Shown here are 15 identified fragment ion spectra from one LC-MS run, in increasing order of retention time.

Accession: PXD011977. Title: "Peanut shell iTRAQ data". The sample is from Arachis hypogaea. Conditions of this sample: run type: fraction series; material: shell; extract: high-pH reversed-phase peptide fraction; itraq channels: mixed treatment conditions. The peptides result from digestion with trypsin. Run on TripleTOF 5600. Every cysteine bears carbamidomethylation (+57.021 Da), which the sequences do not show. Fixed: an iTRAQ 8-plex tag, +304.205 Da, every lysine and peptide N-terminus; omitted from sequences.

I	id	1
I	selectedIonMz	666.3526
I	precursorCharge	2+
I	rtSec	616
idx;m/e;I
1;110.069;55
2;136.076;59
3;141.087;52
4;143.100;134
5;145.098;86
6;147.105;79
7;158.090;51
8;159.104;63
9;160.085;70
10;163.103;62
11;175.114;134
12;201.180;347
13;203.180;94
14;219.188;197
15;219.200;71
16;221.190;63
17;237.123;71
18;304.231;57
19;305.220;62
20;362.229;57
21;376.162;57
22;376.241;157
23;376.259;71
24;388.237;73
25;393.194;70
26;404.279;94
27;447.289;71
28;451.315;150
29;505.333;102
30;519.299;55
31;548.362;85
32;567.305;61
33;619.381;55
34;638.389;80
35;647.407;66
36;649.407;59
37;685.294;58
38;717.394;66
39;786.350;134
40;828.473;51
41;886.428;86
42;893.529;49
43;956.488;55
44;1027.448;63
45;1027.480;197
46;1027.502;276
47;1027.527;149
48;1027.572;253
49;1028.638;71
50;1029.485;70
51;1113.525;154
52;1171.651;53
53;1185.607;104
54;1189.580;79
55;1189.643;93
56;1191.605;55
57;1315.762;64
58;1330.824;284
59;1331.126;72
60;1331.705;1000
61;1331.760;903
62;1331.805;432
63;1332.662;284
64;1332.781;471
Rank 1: AAVTYEMSR
Chance of being right: 0.90
Modifications: only the fixed ones | Matched intensity: 16%
Assigned peaks:
y3 393.194
y6 786.350
b2 447.289
b4 647.407
parent 1331.705
imm Y 136.076

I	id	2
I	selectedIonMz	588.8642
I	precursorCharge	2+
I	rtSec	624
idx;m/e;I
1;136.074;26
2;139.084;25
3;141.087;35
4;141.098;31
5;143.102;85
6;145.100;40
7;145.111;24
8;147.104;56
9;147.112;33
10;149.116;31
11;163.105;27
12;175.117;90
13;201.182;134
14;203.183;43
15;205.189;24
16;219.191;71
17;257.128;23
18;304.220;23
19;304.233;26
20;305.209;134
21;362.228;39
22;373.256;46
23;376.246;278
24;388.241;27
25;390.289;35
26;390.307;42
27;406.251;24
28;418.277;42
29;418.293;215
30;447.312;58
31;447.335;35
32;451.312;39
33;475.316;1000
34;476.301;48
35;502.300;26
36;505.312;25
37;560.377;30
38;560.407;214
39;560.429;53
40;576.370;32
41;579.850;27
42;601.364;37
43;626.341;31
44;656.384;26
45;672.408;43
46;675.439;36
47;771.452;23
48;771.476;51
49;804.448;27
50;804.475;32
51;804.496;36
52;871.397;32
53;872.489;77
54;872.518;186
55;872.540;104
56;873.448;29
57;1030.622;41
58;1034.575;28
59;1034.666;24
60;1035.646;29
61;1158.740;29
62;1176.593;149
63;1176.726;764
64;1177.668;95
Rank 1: TVAVEVVR
Chance of being right: 0.90
Modifications: only the fixed ones | Matched intensity: 22%
Assigned peaks:
y1 175.117
y3 373.256
y4 502.300
y5 601.364
y6 672.408
y7 771.476
b3 576.370
b4 675.439
b5 804.475
parent 1176.726

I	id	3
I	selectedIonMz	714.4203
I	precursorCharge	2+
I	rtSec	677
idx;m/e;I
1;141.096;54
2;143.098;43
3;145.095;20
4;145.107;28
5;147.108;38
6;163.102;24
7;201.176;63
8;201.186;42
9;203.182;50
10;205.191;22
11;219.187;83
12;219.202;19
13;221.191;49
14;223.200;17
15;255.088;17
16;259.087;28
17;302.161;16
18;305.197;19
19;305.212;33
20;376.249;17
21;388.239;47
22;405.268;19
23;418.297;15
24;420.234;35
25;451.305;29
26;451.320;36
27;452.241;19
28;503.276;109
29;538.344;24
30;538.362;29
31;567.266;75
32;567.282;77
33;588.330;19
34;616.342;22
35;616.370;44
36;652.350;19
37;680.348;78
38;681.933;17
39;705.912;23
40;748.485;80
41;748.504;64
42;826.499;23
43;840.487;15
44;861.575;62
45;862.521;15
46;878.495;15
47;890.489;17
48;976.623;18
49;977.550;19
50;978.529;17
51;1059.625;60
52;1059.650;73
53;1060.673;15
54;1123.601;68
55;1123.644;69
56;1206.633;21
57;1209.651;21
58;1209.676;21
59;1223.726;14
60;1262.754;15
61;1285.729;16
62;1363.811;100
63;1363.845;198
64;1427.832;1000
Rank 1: M(+15.99)DLPISK
Chance of being right: 0.90
Modifications: oxidation on M1 | Matched intensity: 46%
Assigned peaks:
y1 451.320
y2 538.344
y4 748.485
y5 861.575
b1 452.241
b2 567.282
b3 680.348
b5 890.489
b2-CH4SO 503.276
a3 652.350
parent-NH3 2+ 705.912
parent 1427.832
cleaved tag 305.212

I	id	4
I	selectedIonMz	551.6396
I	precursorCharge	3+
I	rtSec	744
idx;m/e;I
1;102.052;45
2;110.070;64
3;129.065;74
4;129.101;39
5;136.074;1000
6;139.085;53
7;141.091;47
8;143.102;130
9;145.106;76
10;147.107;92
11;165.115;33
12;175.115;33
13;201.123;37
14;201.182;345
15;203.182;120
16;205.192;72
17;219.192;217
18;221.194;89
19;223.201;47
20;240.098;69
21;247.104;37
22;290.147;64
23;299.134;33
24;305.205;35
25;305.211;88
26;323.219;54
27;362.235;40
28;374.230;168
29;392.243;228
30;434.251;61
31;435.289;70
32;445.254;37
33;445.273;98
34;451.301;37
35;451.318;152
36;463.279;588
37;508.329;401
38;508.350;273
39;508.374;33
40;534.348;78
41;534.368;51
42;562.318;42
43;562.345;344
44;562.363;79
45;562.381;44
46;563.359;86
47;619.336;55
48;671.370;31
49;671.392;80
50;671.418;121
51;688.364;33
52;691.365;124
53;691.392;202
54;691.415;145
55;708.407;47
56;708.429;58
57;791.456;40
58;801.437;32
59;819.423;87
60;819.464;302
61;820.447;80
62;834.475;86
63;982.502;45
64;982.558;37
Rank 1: SAVEQYYGK
Chance of being right: 0.99
Modifications: only the fixed ones | Matched intensity: 49%
Assigned peaks:
y1 451.318
y2 508.350
y3 671.392
y4 834.475
b1 392.243
b2 463.279
b3 562.345
b4 691.392
b5 819.464
b6 982.502
b2-H2O 445.273
b5-H2O 801.437
a2 435.289
a3 534.348
a5 791.456
imm Y 136.074
cleaved tag 305.211

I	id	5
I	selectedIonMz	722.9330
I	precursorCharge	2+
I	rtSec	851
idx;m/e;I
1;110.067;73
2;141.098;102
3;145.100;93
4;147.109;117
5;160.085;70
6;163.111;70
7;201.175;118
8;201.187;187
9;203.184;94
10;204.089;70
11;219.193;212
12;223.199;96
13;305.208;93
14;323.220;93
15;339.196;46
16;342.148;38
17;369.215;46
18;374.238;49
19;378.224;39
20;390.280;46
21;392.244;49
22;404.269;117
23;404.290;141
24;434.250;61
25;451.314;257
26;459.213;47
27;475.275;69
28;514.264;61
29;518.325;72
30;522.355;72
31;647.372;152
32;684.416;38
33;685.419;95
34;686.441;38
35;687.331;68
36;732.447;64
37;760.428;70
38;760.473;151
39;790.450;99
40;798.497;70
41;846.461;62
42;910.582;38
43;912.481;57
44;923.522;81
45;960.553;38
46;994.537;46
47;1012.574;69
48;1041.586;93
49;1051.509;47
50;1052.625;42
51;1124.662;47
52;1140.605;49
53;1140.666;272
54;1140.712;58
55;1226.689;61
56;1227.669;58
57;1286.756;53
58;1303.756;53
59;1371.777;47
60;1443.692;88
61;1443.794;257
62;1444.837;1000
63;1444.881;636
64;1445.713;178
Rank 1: VNEIYAK
Chance of being right: 0.90
Modifications: only the fixed ones | Matched intensity: 13%
Assigned peaks:
y1 451.314
y2 522.355
y3 685.419
y4 798.497
y6 1041.586
b2 518.325
b3 647.372
b5 923.522
b6 994.537

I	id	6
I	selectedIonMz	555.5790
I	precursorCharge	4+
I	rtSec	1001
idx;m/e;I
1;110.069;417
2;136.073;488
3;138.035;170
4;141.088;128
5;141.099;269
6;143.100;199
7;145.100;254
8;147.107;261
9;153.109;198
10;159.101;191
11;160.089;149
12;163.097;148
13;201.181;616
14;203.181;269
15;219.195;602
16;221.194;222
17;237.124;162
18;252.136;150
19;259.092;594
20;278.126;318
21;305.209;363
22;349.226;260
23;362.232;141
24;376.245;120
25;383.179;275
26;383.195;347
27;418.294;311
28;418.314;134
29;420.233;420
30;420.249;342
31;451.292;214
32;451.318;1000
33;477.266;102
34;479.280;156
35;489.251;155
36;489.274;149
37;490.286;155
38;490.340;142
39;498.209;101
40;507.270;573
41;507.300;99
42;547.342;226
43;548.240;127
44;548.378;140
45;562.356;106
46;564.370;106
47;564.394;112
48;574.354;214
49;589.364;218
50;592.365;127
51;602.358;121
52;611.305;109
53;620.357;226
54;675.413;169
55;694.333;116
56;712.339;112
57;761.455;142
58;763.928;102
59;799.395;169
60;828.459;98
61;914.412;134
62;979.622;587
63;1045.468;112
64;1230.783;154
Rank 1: LEKPATYDEIK
Chance of being right: 0.99
Modifications: only the fixed ones | Matched intensity: 25%
Assigned peaks:
y1 451.318
y2 564.394
b1 418.294
b2 547.342
b3 979.622
b5 2+ 574.354
b8 2+ 763.928
b9 2+ 828.459
y5-H2O 2+ 477.266
b6-H2O 1230.783
imm Y 136.073
cleaved tag 305.209

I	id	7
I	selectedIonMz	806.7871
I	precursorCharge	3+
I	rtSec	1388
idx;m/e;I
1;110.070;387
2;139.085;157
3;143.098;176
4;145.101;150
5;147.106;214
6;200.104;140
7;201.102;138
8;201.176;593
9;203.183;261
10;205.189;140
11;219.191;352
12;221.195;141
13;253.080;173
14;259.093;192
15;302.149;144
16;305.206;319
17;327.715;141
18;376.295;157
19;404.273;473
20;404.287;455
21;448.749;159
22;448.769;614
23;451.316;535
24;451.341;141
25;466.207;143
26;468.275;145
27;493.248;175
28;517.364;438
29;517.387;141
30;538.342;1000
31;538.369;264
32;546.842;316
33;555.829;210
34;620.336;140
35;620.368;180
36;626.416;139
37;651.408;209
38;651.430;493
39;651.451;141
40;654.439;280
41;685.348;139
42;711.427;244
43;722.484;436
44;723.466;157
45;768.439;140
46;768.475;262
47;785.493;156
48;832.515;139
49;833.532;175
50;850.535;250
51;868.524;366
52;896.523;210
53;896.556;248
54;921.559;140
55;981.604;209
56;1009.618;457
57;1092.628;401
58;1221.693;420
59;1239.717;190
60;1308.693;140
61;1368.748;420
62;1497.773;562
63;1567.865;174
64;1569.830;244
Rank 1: VLHGGQLTEEEAQALSK
Chance of being right: 0.99
Modifications: only the fixed ones | Matched intensity: 53%
Assigned peaks:
y1 451.316
y2 538.342
y3 651.430
y4 722.484
y5 850.535
y6 921.559
y9 1308.693
b1 404.287
b2 517.364
b3 2+ 327.715
b5 768.475
b6 896.523
b6 2+ 448.769
b7 1009.618
b8 2+ 555.829
b9 1239.717
b10 1368.748
b11 1497.773
y5-H2O 832.515
b8-H2O 1092.628
b9-H2O 1221.693
a6 868.524
internal AQ 200.104
internal EE 259.093
imm H 110.070

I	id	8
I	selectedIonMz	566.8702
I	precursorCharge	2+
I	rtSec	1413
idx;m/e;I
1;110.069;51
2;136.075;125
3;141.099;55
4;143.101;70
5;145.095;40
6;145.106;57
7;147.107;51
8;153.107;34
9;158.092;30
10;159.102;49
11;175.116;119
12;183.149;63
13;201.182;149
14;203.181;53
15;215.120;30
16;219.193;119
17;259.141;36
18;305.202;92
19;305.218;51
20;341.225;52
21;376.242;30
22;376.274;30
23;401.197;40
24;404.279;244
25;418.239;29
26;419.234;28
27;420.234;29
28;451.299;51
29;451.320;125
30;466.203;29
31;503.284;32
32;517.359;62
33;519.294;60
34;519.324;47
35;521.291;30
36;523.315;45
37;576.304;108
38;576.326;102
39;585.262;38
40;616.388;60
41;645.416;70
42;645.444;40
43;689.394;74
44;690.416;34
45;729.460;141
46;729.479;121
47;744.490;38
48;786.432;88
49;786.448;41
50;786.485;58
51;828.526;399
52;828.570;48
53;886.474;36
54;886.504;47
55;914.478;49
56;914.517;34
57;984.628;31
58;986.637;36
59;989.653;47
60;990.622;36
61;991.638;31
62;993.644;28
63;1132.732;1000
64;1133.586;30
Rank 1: VIQVITR
Chance of being right: 0.90
Modifications: only the fixed ones | Matched intensity: 35%
Assigned peaks:
y1 175.116
y5 616.388
y6 729.460
b1 404.279
b2 517.359
b3 645.416
b4 744.490
y1-NH3 158.092
y2-NH3 259.141
parent 1132.732

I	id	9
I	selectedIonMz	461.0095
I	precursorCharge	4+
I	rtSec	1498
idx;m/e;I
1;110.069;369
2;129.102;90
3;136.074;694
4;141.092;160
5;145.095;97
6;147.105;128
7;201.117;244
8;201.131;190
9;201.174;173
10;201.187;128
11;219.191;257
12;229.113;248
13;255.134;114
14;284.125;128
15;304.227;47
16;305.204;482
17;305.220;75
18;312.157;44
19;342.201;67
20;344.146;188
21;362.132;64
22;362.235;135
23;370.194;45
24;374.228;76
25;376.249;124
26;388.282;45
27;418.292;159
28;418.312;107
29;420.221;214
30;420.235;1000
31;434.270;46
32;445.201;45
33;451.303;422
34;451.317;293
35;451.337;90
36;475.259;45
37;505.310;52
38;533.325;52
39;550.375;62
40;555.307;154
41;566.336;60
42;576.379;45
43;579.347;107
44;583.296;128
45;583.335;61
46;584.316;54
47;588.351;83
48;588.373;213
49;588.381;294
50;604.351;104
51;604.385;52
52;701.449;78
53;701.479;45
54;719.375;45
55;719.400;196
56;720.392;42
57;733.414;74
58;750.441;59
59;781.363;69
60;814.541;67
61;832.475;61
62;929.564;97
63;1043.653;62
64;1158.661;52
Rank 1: DYTDIDLLHK
Chance of being right: 0.99
Modifications: only the fixed ones | Matched intensity: 39%
Assigned peaks:
y1 451.317
y2 588.381
y3 701.449
y4 814.541
y5 929.564
y7 2+ 579.347
b1 420.235
b2 583.296
b4-H2O 781.363
a2 555.307
internal IDL 342.201
internal DID 344.146
imm H 110.069
imm Y 136.074

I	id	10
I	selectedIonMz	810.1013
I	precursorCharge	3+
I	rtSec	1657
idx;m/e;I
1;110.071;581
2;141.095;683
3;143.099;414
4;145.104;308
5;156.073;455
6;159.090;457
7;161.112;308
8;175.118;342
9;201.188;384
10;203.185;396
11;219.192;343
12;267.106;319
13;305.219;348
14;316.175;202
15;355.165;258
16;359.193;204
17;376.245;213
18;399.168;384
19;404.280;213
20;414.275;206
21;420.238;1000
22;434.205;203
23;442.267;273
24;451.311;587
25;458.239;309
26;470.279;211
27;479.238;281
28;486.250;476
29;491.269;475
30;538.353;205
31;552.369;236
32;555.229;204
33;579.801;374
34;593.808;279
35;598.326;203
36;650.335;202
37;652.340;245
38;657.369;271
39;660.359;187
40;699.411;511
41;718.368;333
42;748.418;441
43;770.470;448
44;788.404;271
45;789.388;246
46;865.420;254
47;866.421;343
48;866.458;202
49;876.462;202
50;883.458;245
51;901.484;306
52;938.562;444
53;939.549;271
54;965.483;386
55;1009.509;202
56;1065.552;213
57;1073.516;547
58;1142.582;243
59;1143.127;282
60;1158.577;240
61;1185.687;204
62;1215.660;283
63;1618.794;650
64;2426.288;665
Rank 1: HNTMISTSWGAPAAFTK
Chance of being right: 0.99
Modifications: only the fixed ones | Matched intensity: 25%
Assigned peaks:
y1 451.311
y2 552.369
y4 770.470
y6 938.562
b1 442.267
b3 657.369
b4 788.404
b5 901.484
b14 2+ 865.420
b6-NH3 2+ 486.250
b8-H2O 1158.577
b8-H2O 2+ 579.801
a1 414.275
imm H 110.071
imm W 159.090

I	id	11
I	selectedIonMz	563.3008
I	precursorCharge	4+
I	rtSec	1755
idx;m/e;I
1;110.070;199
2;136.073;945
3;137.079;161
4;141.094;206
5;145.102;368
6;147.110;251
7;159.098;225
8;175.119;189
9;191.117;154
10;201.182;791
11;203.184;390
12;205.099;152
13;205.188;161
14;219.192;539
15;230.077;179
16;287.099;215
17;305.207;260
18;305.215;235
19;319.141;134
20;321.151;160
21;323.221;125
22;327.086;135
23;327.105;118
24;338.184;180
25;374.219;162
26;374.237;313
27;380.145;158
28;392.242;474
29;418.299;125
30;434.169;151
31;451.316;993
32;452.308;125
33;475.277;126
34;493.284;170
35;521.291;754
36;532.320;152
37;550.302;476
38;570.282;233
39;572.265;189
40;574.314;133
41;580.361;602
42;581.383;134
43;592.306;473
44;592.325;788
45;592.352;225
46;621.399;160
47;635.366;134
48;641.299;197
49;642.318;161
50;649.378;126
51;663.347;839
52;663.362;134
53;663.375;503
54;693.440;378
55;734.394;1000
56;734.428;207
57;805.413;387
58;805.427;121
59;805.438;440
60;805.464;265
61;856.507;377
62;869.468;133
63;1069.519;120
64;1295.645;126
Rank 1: SEAAAAFGNDGVYLEK
Chance of being right: 0.99
Modifications: only the fixed ones | Matched intensity: 43%
Assigned peaks:
y1 451.316
y2 580.361
y3 693.440
y4 856.507
b1 392.242
b2 521.291
b3 592.325
b4 663.362
b5 734.394
b6 805.438
b3-H2O 574.314
a2 493.284
a4 635.366
internal GND 287.099
internal FGN 319.141
internal FGND 434.169
imm Y 136.073
cleaved tag 305.215
imm Y isotope 137.079

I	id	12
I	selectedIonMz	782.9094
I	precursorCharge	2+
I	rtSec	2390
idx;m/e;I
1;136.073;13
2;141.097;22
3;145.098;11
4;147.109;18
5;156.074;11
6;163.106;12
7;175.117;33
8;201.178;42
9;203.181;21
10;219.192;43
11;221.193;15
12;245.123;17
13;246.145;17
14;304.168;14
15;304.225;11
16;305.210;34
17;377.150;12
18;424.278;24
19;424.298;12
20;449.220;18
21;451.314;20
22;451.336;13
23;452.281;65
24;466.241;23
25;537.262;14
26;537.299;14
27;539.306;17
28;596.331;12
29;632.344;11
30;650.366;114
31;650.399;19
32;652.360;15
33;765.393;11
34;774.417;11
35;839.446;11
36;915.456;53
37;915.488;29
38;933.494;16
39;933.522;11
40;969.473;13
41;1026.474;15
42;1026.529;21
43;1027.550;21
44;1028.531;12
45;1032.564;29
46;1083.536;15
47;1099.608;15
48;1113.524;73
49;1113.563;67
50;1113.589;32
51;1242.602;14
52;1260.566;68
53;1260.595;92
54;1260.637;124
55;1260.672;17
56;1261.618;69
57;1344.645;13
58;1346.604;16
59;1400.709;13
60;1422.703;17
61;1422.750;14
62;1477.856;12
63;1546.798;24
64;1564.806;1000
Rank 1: FSGGFDIAGFSR
Chance of being right: 0.99
Modifications: only the fixed ones | Matched intensity: 56%
Assigned peaks:
y1 175.117
y4 466.241
y6 650.366
y7 765.393
y9 969.473
y11 1113.524
b1 452.281
b2 539.306
b3 596.331
b6 915.456
b7 1028.531
y2-NH3 245.123
y4-NH3 449.220
y6-H2O 632.344
parent 1564.806
cleaved tag 305.210

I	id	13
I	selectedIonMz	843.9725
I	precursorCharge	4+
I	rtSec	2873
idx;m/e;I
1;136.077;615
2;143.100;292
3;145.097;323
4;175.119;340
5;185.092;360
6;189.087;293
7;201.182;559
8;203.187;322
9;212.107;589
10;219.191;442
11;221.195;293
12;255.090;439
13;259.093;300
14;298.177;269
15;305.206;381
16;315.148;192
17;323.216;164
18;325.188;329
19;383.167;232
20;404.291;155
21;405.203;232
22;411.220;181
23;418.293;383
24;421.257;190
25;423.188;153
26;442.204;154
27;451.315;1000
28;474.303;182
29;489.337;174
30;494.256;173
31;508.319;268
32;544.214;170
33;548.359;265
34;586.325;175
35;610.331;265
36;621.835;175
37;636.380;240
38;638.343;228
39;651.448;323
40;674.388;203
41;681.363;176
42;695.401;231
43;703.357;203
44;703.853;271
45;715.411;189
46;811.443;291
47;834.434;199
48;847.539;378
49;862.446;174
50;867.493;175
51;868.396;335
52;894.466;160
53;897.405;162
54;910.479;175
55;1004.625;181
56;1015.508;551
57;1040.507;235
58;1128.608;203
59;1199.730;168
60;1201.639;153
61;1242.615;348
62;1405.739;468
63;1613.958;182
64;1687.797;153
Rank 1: GSHSINDLNYPSITLPNLGLDPVTVK
Chance of being right: 0.90
Modifications: only the fixed ones | Matched intensity: 25%
Assigned peaks:
y1 451.315
y5 847.539
b3 586.325
b7 1015.508
b8 1128.608
b9 1242.615
b9 2+ 621.835
b10 2+ 703.357
internal PSI 298.177
internal LPN 325.188
imm Y 136.077
b10 2+ isotope 703.853

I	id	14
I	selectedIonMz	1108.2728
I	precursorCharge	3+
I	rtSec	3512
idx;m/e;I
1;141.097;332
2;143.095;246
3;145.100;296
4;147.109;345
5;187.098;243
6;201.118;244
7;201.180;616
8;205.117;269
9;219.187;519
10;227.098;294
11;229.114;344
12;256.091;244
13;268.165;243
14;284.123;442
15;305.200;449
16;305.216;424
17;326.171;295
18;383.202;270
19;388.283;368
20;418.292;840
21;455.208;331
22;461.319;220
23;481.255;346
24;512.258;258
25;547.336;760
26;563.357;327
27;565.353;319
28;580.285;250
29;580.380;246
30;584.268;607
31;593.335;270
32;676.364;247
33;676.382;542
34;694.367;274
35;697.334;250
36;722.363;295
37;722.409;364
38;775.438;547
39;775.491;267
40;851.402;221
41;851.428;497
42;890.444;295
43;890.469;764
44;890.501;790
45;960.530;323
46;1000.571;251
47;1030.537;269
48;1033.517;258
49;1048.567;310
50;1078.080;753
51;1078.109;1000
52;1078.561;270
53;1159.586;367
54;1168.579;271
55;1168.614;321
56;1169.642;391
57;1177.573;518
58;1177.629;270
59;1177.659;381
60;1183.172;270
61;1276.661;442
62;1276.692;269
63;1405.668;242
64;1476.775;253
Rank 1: LEEVDASEVEAVFKPLGPEVEELSV
Chance of being right: 0.90
Modifications: only the fixed ones | Matched intensity: 36%
Assigned peaks:
y2 205.117
y11 1168.614
b1 418.292
b2 547.336
b3 676.382
b4 775.438
b5 890.469
b7 1048.567
b8 1177.573
b9 1276.661
b10 1405.668
b14 2+ 1078.080
b16 2+ 1183.172
b7-H2O 1030.537
b8-H2O 1159.586
internal PLG 268.165
internal GPE 284.123
internal PEV 326.171
internal PEVE 455.208
internal PEVEEL 697.334

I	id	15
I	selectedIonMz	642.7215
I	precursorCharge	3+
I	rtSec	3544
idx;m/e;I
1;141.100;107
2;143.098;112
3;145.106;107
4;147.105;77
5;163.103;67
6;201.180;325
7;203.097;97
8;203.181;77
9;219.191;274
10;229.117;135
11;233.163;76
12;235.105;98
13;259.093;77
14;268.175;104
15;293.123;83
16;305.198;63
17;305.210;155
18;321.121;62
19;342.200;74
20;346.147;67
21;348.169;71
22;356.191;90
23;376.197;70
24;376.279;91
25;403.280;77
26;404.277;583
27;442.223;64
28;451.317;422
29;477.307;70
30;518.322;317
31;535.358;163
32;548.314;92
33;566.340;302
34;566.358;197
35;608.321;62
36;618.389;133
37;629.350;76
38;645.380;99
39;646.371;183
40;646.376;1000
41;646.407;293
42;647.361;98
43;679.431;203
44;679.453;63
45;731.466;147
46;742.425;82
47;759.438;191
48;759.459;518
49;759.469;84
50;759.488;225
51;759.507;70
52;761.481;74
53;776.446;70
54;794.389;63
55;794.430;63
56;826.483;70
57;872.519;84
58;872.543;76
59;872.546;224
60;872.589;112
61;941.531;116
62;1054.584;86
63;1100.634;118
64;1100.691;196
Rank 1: VNQLIIDFLDK
Chance of being right: 0.99
Modifications: only the fixed ones | Matched intensity: 42%
Assigned peaks:
y1 451.317
y2 566.340
y3 679.431
y4 826.483
y5 941.531
b1 404.277
b2 518.322
b3 646.376
b4 759.469
b5 872.546
b3-NH3 629.350
a1 376.279
a3 618.389
a4 731.466
internal IID 342.200
internal NQL 356.191
cleaved tag 305.210